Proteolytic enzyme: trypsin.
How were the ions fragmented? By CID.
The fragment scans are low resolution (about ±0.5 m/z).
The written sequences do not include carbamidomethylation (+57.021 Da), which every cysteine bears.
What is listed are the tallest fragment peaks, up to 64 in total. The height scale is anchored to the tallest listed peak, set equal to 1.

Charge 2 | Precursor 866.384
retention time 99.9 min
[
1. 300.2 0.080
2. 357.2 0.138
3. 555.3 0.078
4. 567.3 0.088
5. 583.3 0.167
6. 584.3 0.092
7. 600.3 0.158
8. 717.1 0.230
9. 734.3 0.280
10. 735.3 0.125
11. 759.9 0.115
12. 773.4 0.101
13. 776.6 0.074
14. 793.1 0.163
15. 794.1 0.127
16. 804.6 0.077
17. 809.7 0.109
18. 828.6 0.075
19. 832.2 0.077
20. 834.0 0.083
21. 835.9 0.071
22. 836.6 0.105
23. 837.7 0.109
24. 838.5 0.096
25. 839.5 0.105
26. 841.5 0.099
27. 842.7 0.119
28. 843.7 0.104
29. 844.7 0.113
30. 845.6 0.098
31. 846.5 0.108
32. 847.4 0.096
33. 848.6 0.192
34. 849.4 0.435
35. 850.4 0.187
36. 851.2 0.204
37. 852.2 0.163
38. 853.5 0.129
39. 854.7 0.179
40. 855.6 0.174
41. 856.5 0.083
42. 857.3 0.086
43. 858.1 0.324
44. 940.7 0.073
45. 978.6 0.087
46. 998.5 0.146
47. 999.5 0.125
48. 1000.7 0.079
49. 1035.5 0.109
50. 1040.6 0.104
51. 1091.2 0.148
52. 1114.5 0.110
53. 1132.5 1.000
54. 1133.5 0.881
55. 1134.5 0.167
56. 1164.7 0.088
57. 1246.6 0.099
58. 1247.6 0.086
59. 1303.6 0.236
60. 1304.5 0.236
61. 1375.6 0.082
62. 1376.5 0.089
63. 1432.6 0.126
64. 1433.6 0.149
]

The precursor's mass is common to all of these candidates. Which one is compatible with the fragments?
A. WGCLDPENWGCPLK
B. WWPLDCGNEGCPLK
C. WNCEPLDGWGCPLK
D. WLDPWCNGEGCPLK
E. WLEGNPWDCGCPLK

Option E, WLEGNPWDCGCPLK. Matched b and y ions: 5 for A, 5 for B, 4 for C, 8 for D and 14 for E.

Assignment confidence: confident
Peak labels:
y9: 1132.5
y9 13C: 1133.5
y7: 849.4
y6: 734.3
y11 13C: 1304.5
y11: 1303.6
y12²⁺: 717.1
y7 13C: 850.4
b5-NH3: 583.3
b5: 600.3
b8: 998.5
y3: 357.2
y12: 1432.6
y6 13C: 735.3
y9-H2O: 1114.5
y8: 1035.5
y13²⁺: 773.4
y10: 1246.6
b11 13C: 1376.5
y10 13C: 1247.6
parent-H2O²⁺: 857.3
b11: 1375.6
b2: 300.2
y7-NH3: 832.2